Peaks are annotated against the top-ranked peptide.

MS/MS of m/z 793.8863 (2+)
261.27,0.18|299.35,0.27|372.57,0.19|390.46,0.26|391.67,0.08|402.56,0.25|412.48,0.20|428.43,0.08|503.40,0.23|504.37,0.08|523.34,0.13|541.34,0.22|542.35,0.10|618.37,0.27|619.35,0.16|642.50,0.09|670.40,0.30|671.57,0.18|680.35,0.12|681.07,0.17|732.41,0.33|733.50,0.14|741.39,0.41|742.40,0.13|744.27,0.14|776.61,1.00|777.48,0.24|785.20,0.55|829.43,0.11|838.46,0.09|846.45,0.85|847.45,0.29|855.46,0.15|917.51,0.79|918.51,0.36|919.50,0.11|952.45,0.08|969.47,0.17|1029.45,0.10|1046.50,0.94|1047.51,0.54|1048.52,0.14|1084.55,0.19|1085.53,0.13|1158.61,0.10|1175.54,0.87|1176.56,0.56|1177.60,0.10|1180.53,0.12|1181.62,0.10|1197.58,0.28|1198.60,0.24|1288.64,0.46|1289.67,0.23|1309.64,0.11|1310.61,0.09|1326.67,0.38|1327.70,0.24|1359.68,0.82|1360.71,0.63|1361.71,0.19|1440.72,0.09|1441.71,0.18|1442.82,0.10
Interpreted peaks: 261.27 [y2] | 503.40 [y4] | 618.37 [y5] | 732.41 [y6] | 846.45 [y7] | 917.51 [y8] | 1046.50 [y9] | 1175.54 [y10] | 1288.64 [y11] | 1359.68 [y12] | 680.35 [y12²⁺] | 299.35 [b3] | 541.34 [b5] | 670.40 [b6] | 741.39 [b7] | 855.46 [b8] | 428.43 [b8²⁺] | 969.47 [b9] | 1084.55 [b10] | 1197.58 [b11] | 1326.67 [b12] | 1440.72 [b13] | 829.43 [y7-NH3] | 1029.45 [y9-NH3] | 523.34 [b5-H2O] | 838.46 [b8-NH3] | 952.45 [b9-NH3] | 1180.53 [b11-NH3] | 1309.64 [b12-NH3] | 785.20 [parent-H2O²⁺] | 504.37 [y4 isotope] | 542.35 [b5 isotope] | 733.50 [y6 isotope] | 742.40 [b7 isotope] | 847.45 [y7 isotope] | 918.51 [y8 isotope] | 1047.51 [y9 isotope] | 1085.53 [b10 isotope] | 1176.56 [y10 isotope] | 1181.62 [b11-NH3 isotope] | 1198.60 [b11 isotope] | 1289.67 [y11 isotope] | 1310.61 [b12-NH3 isotope] | 1327.70 [b12 isotope] | 1360.71 [y12 isotope]
Plausible peptides:
* VQALEEANNDLENK - 99%
Molecular formula: C65H107N19O27
Calculated mass: 1585.7584 Da
Precursor error: -0.2 ppm
From protein: Keratin, type I cytoskeletal 9 (KRT9, P35527)
Location: 171-184
Measured neutral mass: 1585.758 Da
Order not fixed by the main ion series: V1-Q2

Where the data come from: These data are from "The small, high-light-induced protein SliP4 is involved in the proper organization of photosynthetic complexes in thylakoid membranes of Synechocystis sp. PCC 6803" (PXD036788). Organism: Synechocystis sp. PCC 6803. Proteins were proteolysed with trypsin. The instrument was LTQ Orbitrap Velos. Fragment masses are of low resolution, good to about 0.5 m/z.